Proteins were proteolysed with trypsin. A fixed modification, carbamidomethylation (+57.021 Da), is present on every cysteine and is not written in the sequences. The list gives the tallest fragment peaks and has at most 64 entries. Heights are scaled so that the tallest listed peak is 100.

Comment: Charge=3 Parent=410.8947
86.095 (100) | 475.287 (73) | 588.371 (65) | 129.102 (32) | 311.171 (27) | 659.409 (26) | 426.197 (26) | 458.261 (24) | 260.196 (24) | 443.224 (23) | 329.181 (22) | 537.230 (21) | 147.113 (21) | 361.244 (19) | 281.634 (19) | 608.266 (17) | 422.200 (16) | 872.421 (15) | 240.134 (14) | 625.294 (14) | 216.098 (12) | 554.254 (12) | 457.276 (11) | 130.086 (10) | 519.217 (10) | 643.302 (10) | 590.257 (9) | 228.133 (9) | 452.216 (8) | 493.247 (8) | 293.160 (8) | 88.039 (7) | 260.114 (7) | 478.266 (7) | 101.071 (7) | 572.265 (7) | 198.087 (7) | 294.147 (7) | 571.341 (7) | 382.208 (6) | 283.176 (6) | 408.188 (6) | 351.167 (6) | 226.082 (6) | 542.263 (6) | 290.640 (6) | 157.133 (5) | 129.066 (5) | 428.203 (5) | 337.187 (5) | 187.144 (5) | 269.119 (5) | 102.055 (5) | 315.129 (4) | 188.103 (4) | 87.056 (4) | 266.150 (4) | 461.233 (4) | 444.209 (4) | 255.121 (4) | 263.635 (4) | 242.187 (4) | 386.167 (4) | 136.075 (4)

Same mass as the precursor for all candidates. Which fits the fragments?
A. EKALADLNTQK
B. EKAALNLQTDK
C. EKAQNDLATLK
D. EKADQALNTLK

D; EKADQALNTLK.

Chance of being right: 99%
Marked peaks: 147.113 y1 +K, 260.196 y2 +L, 361.244 y3 +T, 475.287 y4 +N, 588.371 y5 +L, 659.409 y6 +A, 329.181 b3 +EKA, 444.209 b4 +D, 572.265 b5 +Q, 643.302 b6 +A, 129.102 y1-H2O, 130.086 y1-NH3, 242.187 y2-H2O, 457.276 y4-H2O, 458.261 y4-NH3, 571.341 y5-NH3, 478.266 y9-H2O^2+, 240.134 b2-H2O, 311.171 b3-H2O, 426.197 b4-H2O, 554.254 b5-H2O, 625.294 b6-H2O, 102.055 a1, 188.103 int NT-CO, 198.087 int NT-H2O, 216.098 int NT, 228.133 int LN, 315.129 int ADQ, 386.167 int ADQA, 443.224 int KADQ, 86.095 immonium L/I, 87.056 immonium N, 88.039 immonium D, 101.071 immonium Q